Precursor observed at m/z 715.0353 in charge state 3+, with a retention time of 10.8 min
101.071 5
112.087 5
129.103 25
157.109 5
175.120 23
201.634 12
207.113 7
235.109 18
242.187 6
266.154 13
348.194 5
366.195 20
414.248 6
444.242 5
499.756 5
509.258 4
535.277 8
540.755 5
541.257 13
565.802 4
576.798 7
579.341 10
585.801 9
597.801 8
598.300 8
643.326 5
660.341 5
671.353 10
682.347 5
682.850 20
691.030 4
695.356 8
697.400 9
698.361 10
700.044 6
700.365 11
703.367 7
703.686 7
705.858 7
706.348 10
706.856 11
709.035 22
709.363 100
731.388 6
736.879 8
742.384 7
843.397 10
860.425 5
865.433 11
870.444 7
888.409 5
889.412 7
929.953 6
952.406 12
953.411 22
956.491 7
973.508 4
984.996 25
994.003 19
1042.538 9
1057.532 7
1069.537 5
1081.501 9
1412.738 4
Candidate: RKEQEAQQATLEAEEARR (confidence 99%)
Calculated mass: 2142.0778 Da
Mass error: +2.9 ppm
From protein: Methyl-accepting chemotaxis protein (DVU_1975, Q72AL7)
Order not fixed by the main ion series: Q4-E5, A16-R17
Ion assignments: Q immonium at 101.071, R-NH3 immonium at 112.087, y1-H2O+ at 157.109, y1+ at 175.120, y3++ at 201.634, y4++ at 266.154, y6++ at 366.195, b3+ at 414.248, b8++ at 499.756, b9++ at 535.277, b10-H2O++ at 576.798, b10++ at 585.801, y5-NH3+ at 643.326, y5+ at 660.341, b5+ at 671.353, b12++ at 706.856, precursor-H2O+++ at 709.035, precursor-NH3+++ at 709.363, y6+ at 731.388, y13++ at 736.879, b6+ at 742.384, y7-NH3+ at 843.397, y7+ at 860.425, y15++ at 865.433, b7+ at 870.444, y16++ at 929.953, y8-NH3+ at 956.491, y8+ at 973.508, b17++ at 984.996, y17++ at 994.003, y9-NH3+ at 1057.532, b9+ at 1069.537, b12+ at 1412.738

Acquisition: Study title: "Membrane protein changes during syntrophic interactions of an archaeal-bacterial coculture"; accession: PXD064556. Species in the dataset: Nitratidesulfovibrio vulgaris str. Hildenborough and Methanococcus maripaludis S2. enzyme=trypsin. Fragmentation was carried out by HCD, with Orbitrap Exploris 480 as the instrument.